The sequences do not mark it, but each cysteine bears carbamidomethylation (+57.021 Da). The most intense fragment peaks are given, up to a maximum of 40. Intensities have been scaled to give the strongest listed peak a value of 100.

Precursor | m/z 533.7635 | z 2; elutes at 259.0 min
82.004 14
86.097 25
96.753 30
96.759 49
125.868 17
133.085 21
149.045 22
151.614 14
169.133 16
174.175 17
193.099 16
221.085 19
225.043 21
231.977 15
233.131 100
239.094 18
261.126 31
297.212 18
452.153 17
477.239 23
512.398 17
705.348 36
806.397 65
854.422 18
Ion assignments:
| m/z | ion |
|---|---|
| 86.097 | immonium L/I |
| 233.131 | a2 |
| 261.126 | b2 |
| 477.239 | y4 |
| 705.348 | y6 |
| 806.397 | y7 |
Candidates, best first:
- M[Oxidation]LTLDSSQR 0.90
PTMs: oxidation on M1
Elemental formula: C42H75N13O17S
Precursor error: -0.0 ppm
Share of listed intensity explained: 44%
Bonds covered: 3 of 8
From protein: mitogen-activated protein kinase (TRIADDRAFT_50163, B3RUV0)
Residues whose order the peaks leave open: M1-L2, L4-D5, S6-R9

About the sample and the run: Species of origin: Trichoplax sp. H2. Digestion protease: trypsin. For these measurements the instrument was Q Exactive and fragmentation was done by HCD.